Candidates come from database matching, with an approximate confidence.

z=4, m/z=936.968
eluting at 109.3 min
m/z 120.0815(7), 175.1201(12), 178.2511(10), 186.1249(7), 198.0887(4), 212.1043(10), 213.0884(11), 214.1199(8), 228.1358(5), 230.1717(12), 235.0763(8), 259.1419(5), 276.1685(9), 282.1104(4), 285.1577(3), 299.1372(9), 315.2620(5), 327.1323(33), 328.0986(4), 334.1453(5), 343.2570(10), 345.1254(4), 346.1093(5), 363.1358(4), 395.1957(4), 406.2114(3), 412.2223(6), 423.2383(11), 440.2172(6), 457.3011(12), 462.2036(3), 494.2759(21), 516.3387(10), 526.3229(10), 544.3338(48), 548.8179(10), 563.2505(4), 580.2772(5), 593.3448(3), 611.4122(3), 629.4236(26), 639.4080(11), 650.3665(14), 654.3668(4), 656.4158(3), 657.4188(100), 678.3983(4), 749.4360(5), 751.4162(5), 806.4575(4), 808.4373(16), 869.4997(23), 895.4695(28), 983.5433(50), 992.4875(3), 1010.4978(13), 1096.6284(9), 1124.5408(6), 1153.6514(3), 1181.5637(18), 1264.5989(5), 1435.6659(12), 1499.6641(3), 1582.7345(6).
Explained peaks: y1 at 175.1201, y2 at 276.1685, y3 at 423.2383, y4 at 494.2759, y5 at 593.3448, y6 at 650.3665, y7 at 751.4162, y8 at 808.4373, y9 at 895.4695, y10 at 1010.4978, y11 at 1124.5408, y12 at 1181.5637, y15 at 1499.6641, b1 at 343.2570, b2 at 457.3011, b3 at 544.3338, b4 at 657.4188, b6 at 869.4997, b7 at 983.5433, b8 at 1096.6284, b9 at 1153.6514, y2-NH3 at 259.1419, y3-NH3 at 406.2114, y10-H2O at 992.4875, y13-CH4SO at 1264.5989, y15-CH4SO at 1435.6659, y16-CH4SO at 1582.7345, b3-H2O at 526.3229, b4-H2O at 639.4080, a1 at 315.2620, a3 at 516.3387, a4 at 629.4236, internal-VN-CO at 186.1249, internal-PD at 213.0884, internal-VN at 214.1199, internal-NI at 228.1358, internal-SM[Oxidation] at 235.0763, internal-NIG at 285.1577, internal-PDN at 327.1323, internal-SM[Oxidation]V at 334.1453, internal-QSM[Oxidation]-H2O at 345.1254, internal-QSM[Oxidation] at 363.1358, internal-NSIP at 412.2223, internal-IPDN at 440.2172, internal-VQSM[Oxidation] at 462.2036, imm(F) at 120.0815, whole tag at 230.1717
Rank 1: [TMT6plex]-INSIPDNIGTAVNVQSM[Oxidation]VFGNM[Oxidation]GNDSGTGVAFTR (99%)
Chemical formula: C155[13C]4H255N44[15N]O55S2; Explained intensity: 87%; Source protein: Pyruvate, phosphate dikinase (Dhaf_4251, B8FUI7); Residues the ladder does not order: P5-D6, T10-F19, G20-M22

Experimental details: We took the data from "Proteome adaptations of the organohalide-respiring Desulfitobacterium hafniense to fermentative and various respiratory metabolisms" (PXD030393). Organism: Desulfitobacterium hafniense DCB-2. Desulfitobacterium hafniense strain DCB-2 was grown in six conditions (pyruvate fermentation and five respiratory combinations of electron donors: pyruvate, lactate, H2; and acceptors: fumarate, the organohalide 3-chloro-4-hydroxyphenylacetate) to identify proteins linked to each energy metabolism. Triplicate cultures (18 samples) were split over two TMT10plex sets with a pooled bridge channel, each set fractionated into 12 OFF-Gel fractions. The sample: strain: DCB-2; material: cells; extract: OFF-Gel peptide fraction; fraction: 01. Proteolysis was carried out with trypsin. Fragmentation: HCD; instrument: Orbitrap Fusion Lumos.